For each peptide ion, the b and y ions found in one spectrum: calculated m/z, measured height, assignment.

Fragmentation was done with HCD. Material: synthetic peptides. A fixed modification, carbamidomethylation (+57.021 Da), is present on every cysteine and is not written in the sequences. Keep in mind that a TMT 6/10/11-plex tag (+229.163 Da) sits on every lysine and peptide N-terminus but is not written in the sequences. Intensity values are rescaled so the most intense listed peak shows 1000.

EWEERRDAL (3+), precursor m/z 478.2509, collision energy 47
{132.102, 180} <y1> / {203.139, 20} <y2> / {315.688, 60} <y5 2+> / {359.213, 1000} <b1> / {380.209, 60} <y6 2+> / {474.267, 60} <y4> /
{480.243, 60} <b5 2+> / {537.770, 70} <y8 2+> / {545.292, 380} <b2> / {674.335, 210} <b3> / {803.377, 70} <b4>

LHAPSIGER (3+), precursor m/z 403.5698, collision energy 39
{175.119, 320} <y1> / {240.660, 500} <b2 2+> / {276.179, 40} <b3 2+> / {304.162, 20} <y2> / {324.705, 20} <b4 2+> / {329.680, 130} <y6 2+> /
{343.254, 1000} <b1> / {361.183, 260} <y3> / {368.221, 10} <b5 2+> / {474.267, 240} <y4> / {480.313, 720} <b2> / {551.350, 170} <b3> /
{561.299, 610} <y5> / {658.352, 330} <y6> / {729.389, 20} <y7>

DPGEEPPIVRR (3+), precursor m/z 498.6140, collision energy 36
{175.119, 320} <y1> / {320.716, 410} <y5 2+> / {331.220, 20} <y2> / {345.197, 670} <b1> / {369.243, 1000} <y6 2+> / {430.288, 60} <y3> /
{433.764, 50} <y7 2+> / {442.250, 40} <b2> / {499.271, 370} <b3> / {526.796, 20} <y9 2+> / {543.373, 70} <y4> / {575.322, 630} <y10 2+> /
{628.314, 640} <b4> / {640.425, 340} <y5> / {660.361, 20} <b10 2+> / {737.478, 130} <y6> / {757.357, 500} <b5> / {1052.585, 10} <y9>

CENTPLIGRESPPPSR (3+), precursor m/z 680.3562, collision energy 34
{175.119, 1000} <y1> / {277.158, 100} <y5 2+> / {359.204, 50} <y3> / {390.201, 190} <b1> / {456.257, 140} <y4> / {463.246, 50} <y8 2+> /
{491.757, 100} <y9 2+> / {519.243, 170} <b2> / {548.299, 50} <y10 2+> / {553.309, 450} <y5> / {604.841, 40} <y11 2+> / {633.286, 170} <b3> /
{635.842, 260} <b9 2+> / {640.341, 390} <y6> / {653.367, 240} <y12 2+> / {700.364, 320} <b10 2+> / {703.891, 90} <y13 2+> / {734.334, 520} <b4> /
{743.880, 870} <b11 2+> / {760.913, 240} <y14 2+> / {769.384, 270} <y7> / {792.406, 50} <b12 2+> / {825.434, 230} <y15 2+> / {840.932, 70} <b13 2+> /
{932.975, 480} <b15 2+> / {944.471, 300} <b6> / {1057.555, 60} <b7>

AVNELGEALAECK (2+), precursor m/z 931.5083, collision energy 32
{301.207, 750} <b1> / {376.276, 340} <y1> / {400.276, 690} <b2> / {514.319, 380} <b3> / {536.306, 740} <y2> / {643.361, 1000} <b4> /
{665.349, 470} <y3> / {736.386, 710} <y4> / {756.445, 680} <b5> / {781.408, 20} <y12 2+> / {813.467, 250} <b6> / {849.470, 430} <y5> /
{920.507, 570} <y6> / {942.509, 600} <b7> / {1013.547, 510} <b8> / {1049.550, 200} <y7> / {1106.571, 890} <y8> / {1126.631, 430} <b9> /
{1197.668, 280} <b10> / {1219.655, 470} <y9> / {1326.710, 280} <b11> / {1348.698, 190} <y10> / {1462.741, 440} <y11> / {1486.741, 80} <b12> /
{1561.809, 230} <y12>